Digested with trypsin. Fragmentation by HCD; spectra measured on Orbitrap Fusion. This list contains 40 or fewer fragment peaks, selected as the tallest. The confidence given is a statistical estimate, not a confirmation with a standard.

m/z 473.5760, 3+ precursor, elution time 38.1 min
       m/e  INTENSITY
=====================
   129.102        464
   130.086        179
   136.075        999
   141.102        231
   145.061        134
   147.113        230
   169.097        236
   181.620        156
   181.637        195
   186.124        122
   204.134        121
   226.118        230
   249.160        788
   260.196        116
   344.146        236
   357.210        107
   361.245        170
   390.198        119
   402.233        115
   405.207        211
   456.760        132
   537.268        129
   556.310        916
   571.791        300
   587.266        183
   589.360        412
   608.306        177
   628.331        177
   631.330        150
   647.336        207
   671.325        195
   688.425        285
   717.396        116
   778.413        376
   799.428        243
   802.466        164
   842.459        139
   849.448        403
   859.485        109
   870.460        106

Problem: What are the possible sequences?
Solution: YIDDLKDPGPTGK
Confidence: very strong

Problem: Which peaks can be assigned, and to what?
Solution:
147.113 → y1+
204.134 → y2+
402.233 → y4+
556.310 → y6+
671.325 → y7+
799.428 → y8+
456.760 → y9++
571.791 → y11++
628.331 → y12++
608.306 → b11++
129.102 → y1-H2O+
130.086 → y1-NH3+
186.124 → y2-H2O+
249.160 → a2+
344.146 → int. IDD
357.210 → int. DLK
136.075 → immonium Y

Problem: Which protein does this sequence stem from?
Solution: Fructose-1,6-bisphosphatase 1, chloroplastic (CFBP1, P25851), residues 311 to 323 (other genes whose proteins hold it: 1).

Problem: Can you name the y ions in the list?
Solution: y1, y2, y4, y6, y7, y8, y9, y11 and y12.

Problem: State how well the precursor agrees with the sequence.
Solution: Theoretical m/z 473.5769; mass error -1.9 ppm.

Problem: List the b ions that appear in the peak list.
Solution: b11.